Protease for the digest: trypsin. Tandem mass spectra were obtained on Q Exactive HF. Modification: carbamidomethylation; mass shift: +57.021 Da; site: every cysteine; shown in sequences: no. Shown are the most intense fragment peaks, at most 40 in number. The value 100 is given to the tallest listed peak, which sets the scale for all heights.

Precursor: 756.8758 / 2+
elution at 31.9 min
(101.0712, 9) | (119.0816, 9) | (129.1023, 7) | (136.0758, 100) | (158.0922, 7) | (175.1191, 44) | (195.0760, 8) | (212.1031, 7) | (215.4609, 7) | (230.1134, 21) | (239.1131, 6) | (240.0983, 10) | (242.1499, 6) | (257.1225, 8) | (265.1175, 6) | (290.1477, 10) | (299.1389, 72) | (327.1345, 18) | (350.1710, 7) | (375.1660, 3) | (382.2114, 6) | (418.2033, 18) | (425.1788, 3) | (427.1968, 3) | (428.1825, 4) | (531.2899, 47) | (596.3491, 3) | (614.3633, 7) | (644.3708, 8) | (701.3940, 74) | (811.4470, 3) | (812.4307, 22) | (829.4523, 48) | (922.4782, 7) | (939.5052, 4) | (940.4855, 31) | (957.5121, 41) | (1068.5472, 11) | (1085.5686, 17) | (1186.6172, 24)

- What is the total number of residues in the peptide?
  Residue count: 12.

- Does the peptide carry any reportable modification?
  No.

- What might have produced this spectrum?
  {"YYTQQQGILQDR": "99%"}

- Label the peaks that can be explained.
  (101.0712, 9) imm Q | (119.0816, 9) unknown | (129.1023, 7) unknown | (136.0758, 100) imm Y | (158.0922, 7) y1-NH3 | (175.1191, 44) y1 | (195.0760, 8) unknown | (212.1031, 7) int. TQ-H2O | (215.4609, 7) unknown | (230.1134, 21) int. TQ | (239.1131, 6) unknown | (240.0983, 10) unknown | (242.1499, 6) int. LQ | (257.1225, 8) int. QQ | (265.1175, 6) int. YT | (290.1477, 10) y2 | (299.1389, 72) a2 | (327.1345, 18) b2 | (350.1710, 7) unknown | (375.1660, 3) unknown | (382.2114, 6) unknown | (418.2033, 18) y3 | (425.1788, 3) unknown | (427.1968, 3) unknown | (428.1825, 4) b3 | (531.2899, 47) y4 | (596.3491, 3) unknown | (614.3633, 7) unknown | (644.3708, 8) y5 | (701.3940, 74) y6 | (811.4470, 3) y7-H2O | (812.4307, 22) y7-NH3 | (829.4523, 48) y7 | (922.4782, 7) unknown | (939.5052, 4) y8-H2O | (940.4855, 31) y8-NH3 | (957.5121, 41) y8 | (1068.5472, 11) y9-NH3 | (1085.5686, 17) y9 | (1186.6172, 24) y10

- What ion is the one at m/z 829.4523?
  The peak at m/z 829.4523 is assigned to y7, which represents the last 7 residues (QGILQDR), charge 1+.